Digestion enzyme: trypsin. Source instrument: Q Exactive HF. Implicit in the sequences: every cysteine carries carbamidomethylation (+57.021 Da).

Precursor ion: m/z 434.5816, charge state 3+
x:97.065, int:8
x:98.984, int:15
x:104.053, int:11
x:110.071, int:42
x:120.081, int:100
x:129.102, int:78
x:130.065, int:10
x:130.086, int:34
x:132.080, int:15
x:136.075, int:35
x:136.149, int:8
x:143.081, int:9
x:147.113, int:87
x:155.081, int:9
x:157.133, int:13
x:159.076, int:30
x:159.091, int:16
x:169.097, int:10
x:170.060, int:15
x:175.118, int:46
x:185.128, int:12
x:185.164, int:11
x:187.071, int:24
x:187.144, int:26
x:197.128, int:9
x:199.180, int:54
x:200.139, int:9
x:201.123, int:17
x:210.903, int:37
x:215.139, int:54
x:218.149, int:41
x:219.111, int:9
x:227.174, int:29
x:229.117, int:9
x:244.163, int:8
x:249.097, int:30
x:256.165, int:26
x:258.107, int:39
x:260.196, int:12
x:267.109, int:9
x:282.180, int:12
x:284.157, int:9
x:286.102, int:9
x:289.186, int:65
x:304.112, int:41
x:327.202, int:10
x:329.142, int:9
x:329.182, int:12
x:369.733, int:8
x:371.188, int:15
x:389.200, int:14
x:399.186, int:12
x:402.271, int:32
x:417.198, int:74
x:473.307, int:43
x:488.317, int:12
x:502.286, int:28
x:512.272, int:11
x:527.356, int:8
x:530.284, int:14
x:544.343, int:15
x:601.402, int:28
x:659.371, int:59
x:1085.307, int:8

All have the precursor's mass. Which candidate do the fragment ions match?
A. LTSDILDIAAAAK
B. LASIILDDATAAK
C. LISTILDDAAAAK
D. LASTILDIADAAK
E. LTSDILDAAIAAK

Candidate E: LTSDILDAAIAAK.

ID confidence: 99%
Labelled peaks: 147.113 y1+; 218.149 y2+; 289.186 y3+; 402.271 y4+; 473.307 y5+; 544.343 y6+; 659.371 y7+; 215.139 b2+; 417.198 b4+; 530.284 b5+; 129.102 y1-H2O+; 130.086 y1-NH3+; 200.139 y2-H2O+; 201.123 y2-NH3+; 197.128 b2-H2O+; 284.157 b3-H2O+; 399.186 b4-H2O+; 512.272 b5-H2O+; 187.144 a2+; 389.200 a4+; 502.286 a5+; 256.165 int AAI; 258.107 int DAA; 286.102 int TSD-H2O; 304.112 int TSD; 327.202 int AAIA